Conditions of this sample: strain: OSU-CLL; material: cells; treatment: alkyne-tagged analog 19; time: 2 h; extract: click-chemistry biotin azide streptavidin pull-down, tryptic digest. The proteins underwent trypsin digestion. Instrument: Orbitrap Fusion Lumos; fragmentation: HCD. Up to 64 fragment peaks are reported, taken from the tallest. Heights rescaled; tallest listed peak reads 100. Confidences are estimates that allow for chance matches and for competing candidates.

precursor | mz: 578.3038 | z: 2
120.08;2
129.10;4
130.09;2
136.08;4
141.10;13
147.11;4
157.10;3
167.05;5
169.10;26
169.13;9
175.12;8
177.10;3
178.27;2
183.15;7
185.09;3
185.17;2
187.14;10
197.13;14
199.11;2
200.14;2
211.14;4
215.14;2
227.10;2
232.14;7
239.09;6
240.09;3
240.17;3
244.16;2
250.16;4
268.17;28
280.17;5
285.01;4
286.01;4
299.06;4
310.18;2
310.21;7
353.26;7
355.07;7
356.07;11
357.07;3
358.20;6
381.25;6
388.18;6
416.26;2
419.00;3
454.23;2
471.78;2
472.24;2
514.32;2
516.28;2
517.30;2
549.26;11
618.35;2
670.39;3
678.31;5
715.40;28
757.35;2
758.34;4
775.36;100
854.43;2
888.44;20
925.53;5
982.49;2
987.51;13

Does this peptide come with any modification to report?
No modifications to list.

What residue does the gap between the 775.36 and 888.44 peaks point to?
They sit 113.08 apart, and that matches leucine or isoleucine (L/I) (residue mass 113.08).

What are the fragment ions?
y1 +R at 175.12; y2 +G at 232.14; y5 +STE at 549.26; y6 +E at 678.31; y7 +P at 775.36; y7(2+) at 388.18; y8 +L at 888.44; y9 +V at 987.51; b2 +AP at 169.10; b3 +V at 268.17; b4 +L at 381.25; y7-H2O at 757.35; y7-NH3 at 758.34; b3-H2O at 250.16; a2 at 141.10; a3 at 240.17; a4 at 353.26; int(PV-CO) at 169.13; int(LP-CO) at 183.15; int(PV) at 197.13; int(PE-CO) at 199.11; int(LP) at 211.14; int(PE) at 227.10; int(PVL) at 310.21

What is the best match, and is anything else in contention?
{"APVLPESTEGR": "high"}

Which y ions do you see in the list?
y1, y2, y5, y6, y7, y8 and y9.

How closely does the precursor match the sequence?
With a calculated m/z of 578.3039, the error comes to -0.1 ppm.

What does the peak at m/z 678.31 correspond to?
The peak at m/z 678.31 is assigned to y6, which represents the last 6 residues (ESTEGR), charge 1+.

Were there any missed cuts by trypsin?
No missed cleavages.